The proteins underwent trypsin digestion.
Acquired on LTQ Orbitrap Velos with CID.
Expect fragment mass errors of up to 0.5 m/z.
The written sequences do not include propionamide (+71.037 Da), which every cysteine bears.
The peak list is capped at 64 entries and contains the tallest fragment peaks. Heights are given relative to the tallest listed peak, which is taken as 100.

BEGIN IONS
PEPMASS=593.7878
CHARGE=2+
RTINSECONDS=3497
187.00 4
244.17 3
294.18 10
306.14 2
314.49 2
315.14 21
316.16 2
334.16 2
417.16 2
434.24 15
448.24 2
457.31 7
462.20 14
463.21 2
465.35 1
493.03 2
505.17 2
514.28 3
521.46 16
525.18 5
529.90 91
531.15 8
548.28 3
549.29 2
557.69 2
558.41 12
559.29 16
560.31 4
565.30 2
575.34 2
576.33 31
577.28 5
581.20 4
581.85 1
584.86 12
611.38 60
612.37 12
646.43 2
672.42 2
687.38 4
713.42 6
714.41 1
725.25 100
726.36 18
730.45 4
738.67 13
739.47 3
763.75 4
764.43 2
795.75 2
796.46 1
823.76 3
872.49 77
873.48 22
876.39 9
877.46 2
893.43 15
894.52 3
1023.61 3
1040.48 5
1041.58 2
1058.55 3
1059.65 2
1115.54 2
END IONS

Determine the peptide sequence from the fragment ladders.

Neutral precursor mass: 1185.561 Da, from m/z 593.7878 at charge 2+.

The y series is read from the C-terminus and starts from water plus a proton (19.018):
y2 294.18: +275.16 = a gap, perhaps C(+71.04) + T, or F + K/Q, or K/Q + M(+15.99)
y3 457.31: +163.13 = Y
y4 514.28: +56.97 = G
y5 611.38: +97.10 = P
y6 725.25: +113.87 = N
y7 872.49: +147.24 = F
y8 1058.55: +186.06 = W
Beyond the last y ion, up to the whole peptide (MH+): 128.02 = a gap, perhaps K/Q, or A + G

In the b series, reading runs from the N-terminus and begins at a proton (1.007):
b 315.14: +314.13 = a gap, perhaps K/Q + W
b 462.20: +147.06 = F
b 576.33: +114.13 = N
b 730.45: +154.12 = a gap, perhaps G + P
b 893.43: +162.98 = Y
b 1040.48: +147.05 = F
Spacing between the final b ion and MH+ minus water: 128.08 = K/Q

These singly charged ions give only part of the sequence: [128.02 Da]WFNPGYF(K/Q).

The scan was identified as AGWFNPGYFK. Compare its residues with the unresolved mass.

128.02: AG, 128.059 by calculation
The peptide's calculated mass is 1185.561 Da.

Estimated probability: 0.99
What each peak is:
* 294.18 = y2
* 306.14 = y5^2
* 315.14 = b3
* 434.24 = a4
* 457.31 = y3
* 462.20 = b4
* 463.21 = b4 M+1
* 514.28 = y4
* 529.90 = y8^2
* 548.28 = a5
* 558.41 = y9^2 or b5-H2O
* 559.29 = b5-NH3
* 560.31 = b5-NH3 M+1
* 576.33 = b5
* 577.28 = b5 M+1
* 584.86 = p-H2O^2
* 611.38 = y5
* 612.37 = y5 M+1
* 713.42 = b7-NH3
* 714.41 = b7-NH3 M+1
* 725.25 = y6
* 726.36 = y6 M+1
* 730.45 = b7
* 872.49 = y7
* 873.48 = y7 M+1
* 876.39 = b8-NH3
* 877.46 = b8-NH3 M+1
* 893.43 = b8
* 894.52 = b8 M+1
* 1040.48 = b9
* 1058.55 = y8
* 1059.65 = y8 M+1